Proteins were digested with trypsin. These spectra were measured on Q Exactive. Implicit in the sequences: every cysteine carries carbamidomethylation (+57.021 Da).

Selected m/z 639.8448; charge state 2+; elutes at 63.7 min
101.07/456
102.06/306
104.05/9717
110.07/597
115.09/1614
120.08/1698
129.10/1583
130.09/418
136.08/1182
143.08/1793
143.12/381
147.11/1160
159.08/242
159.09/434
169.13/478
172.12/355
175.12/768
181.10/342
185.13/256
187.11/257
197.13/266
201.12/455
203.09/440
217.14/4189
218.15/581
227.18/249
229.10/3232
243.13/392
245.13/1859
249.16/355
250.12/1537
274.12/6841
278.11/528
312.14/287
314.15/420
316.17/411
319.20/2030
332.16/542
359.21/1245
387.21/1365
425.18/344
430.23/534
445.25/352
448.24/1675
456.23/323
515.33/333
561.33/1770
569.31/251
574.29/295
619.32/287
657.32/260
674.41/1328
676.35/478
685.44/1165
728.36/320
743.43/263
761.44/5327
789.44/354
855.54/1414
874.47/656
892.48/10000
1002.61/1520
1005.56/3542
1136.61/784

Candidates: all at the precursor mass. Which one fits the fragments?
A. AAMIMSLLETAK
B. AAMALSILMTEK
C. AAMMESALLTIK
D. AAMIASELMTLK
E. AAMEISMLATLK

Result: A, AAMIMSLLETAK. Match counts for b and y ions: 13 for A, 5 for B, 5 for C, 7 for D and 5 for E.

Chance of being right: 0.99
Assigned peaks:
- 102.06: imm E
- 104.05: imm M
- 115.09: a2
- 129.10: y1-H2O
- 130.09: y1-NH3
- 143.08: b2
- 147.11: y1
- 201.12: y2-NH3
- 203.09: internal-AM
- 217.14: internal-MI-CO
- 218.15: y2
- 227.18: internal-LL
- 243.13: internal-LE
- 245.13: internal-MI
- 274.12: b3
- 314.15: internal-IMS-H2O
- 316.17: internal-AMI
- 319.20: y3
- 332.16: internal-IMS
- 359.21: a4
- 387.21: b4
- 430.23: y4-H2O
- 445.25: internal-IMSL
- 448.24: y4
- 561.33: y5
- 674.41: y6
- 743.43: y7-H2O
- 761.44: y7
- 874.47: y8-H2O
- 892.48: y8
- 1005.56: y9
- 1136.61: y10